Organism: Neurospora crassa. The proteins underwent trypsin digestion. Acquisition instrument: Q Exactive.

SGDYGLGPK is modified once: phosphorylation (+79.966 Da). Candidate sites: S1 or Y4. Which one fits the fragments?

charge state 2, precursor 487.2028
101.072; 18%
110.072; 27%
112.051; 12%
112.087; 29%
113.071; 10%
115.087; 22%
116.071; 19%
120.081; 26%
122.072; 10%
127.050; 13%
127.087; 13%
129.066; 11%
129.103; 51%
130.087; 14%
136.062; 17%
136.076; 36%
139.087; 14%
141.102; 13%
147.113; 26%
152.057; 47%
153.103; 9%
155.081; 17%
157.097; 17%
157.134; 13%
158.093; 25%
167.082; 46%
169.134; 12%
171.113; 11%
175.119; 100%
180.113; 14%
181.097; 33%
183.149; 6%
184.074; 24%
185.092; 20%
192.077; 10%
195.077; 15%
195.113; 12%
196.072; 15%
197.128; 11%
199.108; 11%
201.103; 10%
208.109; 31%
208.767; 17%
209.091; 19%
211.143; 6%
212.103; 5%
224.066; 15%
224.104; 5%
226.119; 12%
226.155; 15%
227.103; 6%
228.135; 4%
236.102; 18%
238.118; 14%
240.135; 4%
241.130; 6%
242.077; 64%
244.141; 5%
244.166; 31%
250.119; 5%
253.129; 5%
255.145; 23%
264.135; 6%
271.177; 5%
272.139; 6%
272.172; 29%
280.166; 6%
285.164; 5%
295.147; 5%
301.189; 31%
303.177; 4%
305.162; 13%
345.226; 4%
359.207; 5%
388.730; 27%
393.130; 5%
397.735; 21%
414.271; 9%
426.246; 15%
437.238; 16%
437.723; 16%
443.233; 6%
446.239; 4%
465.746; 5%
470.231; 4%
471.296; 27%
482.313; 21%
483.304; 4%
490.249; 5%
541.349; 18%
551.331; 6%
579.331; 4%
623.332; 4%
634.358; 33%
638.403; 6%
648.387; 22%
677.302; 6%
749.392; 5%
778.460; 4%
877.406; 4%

Agreement with y6 at 634.358 and y7 at 749.392 is found for S1 but not for Y4. S[+79.9663]GDYGLGPK, with S1 as the site.

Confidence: secure, 99%
Explained peaks: y1 at 147.113; y2 at 244.166; y3 at 301.189; y4 at 414.271; y5 at 471.296; y6 at 634.358; y7 at 749.392; y1-H2O at 129.103; y1-NH3 at 130.087; y2-H2O at 226.155; b2-H3PO4 at 127.050; b3-H3PO4 at 242.077; Y immonium at 136.076